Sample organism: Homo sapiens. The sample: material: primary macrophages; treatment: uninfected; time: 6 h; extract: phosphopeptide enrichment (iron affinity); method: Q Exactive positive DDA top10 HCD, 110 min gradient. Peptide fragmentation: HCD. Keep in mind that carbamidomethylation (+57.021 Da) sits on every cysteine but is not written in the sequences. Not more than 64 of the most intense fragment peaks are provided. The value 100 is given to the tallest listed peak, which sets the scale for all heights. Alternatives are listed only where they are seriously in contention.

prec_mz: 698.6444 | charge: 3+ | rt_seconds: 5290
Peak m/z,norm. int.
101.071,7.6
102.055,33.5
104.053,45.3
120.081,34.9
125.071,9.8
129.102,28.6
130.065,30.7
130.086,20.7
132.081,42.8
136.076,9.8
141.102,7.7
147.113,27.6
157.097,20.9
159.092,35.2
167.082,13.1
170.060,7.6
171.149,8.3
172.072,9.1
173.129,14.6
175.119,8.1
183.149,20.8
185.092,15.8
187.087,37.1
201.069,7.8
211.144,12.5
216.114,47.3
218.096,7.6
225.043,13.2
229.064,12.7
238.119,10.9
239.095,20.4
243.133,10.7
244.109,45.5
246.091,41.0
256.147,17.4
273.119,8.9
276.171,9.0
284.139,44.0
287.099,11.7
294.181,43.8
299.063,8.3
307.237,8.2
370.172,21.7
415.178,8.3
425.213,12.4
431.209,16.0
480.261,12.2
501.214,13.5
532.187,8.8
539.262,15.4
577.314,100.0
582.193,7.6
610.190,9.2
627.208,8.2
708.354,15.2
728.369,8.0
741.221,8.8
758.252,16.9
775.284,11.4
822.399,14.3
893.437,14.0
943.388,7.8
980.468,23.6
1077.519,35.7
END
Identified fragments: 147.113 is y1 +K, 294.181 is y2 +F, 480.261 is y3 +W, 577.314 is y4 +P, 708.354 is y5 +M, 822.399 is y6 +N, 893.437 is y7 +A, 980.468 is y8 +S, 1077.519 is y9 +P, 539.262 is y9^2, 244.109 is b2 +GW, 415.178 is b4 +NG, 775.284 is b7 +DNM, 129.102 is y1-H2O, 130.086 is y1-NH3, 276.171 is y2-H2O, 758.252 is b7-NH3, 216.114 is a2, 157.097 is internal PS-CO, 167.082 is internal PS-H2O, 172.072 is internal NG, 185.092 is internal PS, 218.096 is internal NM-CO, 243.133 is internal LE, 246.091 is internal NM, 256.147 is internal PW-CO, 273.119 is internal SAN, 284.139 is internal PW, 287.099 is internal NGD, 370.172 is internal PSAN, 431.209 is internal PWF, 501.214 is internal PSANM, 102.055 is immonium E, 104.053 is immonium M, 120.081 is immonium F, 159.092 is immonium W
Proposed peptide: GWNGDNMLEPSANMPWFK
Certainty: 99%
Modified residues: none
Elemental formula: C94H132N24O27S2
Neutral mass: 2092.911 Da
Residues whose order the peaks leave open: G1-W2, N3-G4, D5-M7, L8-E9